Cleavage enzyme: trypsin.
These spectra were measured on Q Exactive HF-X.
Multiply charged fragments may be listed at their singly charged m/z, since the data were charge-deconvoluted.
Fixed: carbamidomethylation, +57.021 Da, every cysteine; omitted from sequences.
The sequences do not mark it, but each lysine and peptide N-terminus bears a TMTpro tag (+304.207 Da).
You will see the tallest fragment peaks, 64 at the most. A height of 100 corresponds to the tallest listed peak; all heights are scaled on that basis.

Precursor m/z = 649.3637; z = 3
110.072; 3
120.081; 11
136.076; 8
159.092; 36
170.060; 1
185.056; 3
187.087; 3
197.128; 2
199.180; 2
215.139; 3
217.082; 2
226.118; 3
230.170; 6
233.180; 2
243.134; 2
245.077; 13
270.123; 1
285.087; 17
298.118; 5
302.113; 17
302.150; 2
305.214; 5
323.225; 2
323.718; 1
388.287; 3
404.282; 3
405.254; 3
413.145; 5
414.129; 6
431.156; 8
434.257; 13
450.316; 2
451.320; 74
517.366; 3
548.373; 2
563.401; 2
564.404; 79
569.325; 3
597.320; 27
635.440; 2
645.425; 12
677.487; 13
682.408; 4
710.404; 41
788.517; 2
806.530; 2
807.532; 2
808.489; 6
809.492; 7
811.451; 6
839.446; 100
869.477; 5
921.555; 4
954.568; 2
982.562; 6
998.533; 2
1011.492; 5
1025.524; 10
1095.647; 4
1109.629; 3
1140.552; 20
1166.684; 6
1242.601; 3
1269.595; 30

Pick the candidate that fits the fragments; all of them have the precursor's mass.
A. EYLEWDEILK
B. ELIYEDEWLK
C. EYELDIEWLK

EYLEWDEILK (A). Ion matches (b and y): 12 for A, 3 for B and 5 for C.

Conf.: secure
Peaks accounted for:
ion	m/z
imm. Y	136.076
imm. W	159.092
LE-28 internal	215.139
DE-28 internal	217.082
LE internal	243.134
DE internal	245.077
WD internal	302.113
cleaved tag	305.214
EWD-18 internal	413.145
EWD internal	431.156
b1	434.257
y1	451.320
y2	564.404
a2	569.325
b2	597.320
y3	677.487
a3	682.408
b3	710.404
y4-18	788.517
y4	806.530
y4 13C	807.532
a4	811.451
b4	839.446
y5	921.555
b5	1025.524
b6	1140.552
b7	1269.595